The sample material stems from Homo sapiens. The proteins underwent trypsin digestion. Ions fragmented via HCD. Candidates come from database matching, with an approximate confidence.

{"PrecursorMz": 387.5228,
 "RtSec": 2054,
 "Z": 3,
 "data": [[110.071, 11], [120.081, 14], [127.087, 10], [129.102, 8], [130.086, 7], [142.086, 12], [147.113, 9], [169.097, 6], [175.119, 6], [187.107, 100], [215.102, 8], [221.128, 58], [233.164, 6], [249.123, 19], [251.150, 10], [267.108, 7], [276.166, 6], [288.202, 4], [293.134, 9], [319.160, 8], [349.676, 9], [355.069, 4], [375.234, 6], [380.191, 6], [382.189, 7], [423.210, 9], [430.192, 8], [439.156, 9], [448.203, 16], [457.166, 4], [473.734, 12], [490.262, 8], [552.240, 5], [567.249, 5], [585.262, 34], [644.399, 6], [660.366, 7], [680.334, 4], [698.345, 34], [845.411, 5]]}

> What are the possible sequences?
DVTFIHEGN[Deamidated]K (confident, 99%)

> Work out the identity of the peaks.
ion	m/z
imm. H	110.071
imm. F	120.081
y1-H2O	129.102
y1-NH3	130.086
y1	147.113
a2	187.107
b2	215.102
int TF-CO	221.128
int TF	249.123
int IH	251.150
int HE	267.108
y5++	293.134
y3	319.160
y6++	349.676
int IHE	380.191
y7++	423.210
y4-H2O	430.192
int HEGN[Deamidated]	439.156
y4	448.203
y8++	473.734
y5-H2O	567.249
y5	585.262
y6-H2O	680.334
y6	698.345
y7	845.411

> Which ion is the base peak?
That's a2 at m/z 187.107, in other words the first 2 residues (DV), charge 1+, minus CO.